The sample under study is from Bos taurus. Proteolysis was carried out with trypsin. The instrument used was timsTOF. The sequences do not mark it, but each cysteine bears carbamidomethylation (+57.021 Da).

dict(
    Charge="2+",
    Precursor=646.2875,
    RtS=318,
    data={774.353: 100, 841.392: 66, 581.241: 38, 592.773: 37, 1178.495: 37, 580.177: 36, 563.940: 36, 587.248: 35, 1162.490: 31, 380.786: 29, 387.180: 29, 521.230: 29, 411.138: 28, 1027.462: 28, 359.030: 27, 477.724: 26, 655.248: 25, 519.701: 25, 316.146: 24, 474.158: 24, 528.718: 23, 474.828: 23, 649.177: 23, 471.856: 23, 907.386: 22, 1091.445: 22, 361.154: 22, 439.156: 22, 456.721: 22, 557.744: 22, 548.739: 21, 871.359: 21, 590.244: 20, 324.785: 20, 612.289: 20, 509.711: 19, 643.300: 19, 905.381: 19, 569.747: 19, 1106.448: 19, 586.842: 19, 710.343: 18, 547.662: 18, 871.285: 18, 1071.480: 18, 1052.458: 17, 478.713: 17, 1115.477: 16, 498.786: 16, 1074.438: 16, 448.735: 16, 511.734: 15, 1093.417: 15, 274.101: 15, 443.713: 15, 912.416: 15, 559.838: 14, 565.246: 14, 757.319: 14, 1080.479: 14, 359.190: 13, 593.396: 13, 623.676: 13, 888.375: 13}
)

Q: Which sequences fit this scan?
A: ISDAMNM(+15.99)GHTAK [99%]

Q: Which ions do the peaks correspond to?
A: 274.101 SDA internal | 316.146 b3 | 359.190 a4 | 387.180 b4 | 528.718 b10-18^2 | 581.241 y11-17^2 | 757.319 y7-17 | 774.353 y7 | 841.392 y8-64 | 888.375 y8-17 | 905.381 y8 | 1074.438 b10 | 1091.445 y10 | 1178.495 y11

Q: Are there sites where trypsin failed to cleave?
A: Count: 0.

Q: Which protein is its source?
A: Ubiquinone biosynthesis protein COQ9, mitochondrial (COQ9, Q2NL34), residues 278 to 289.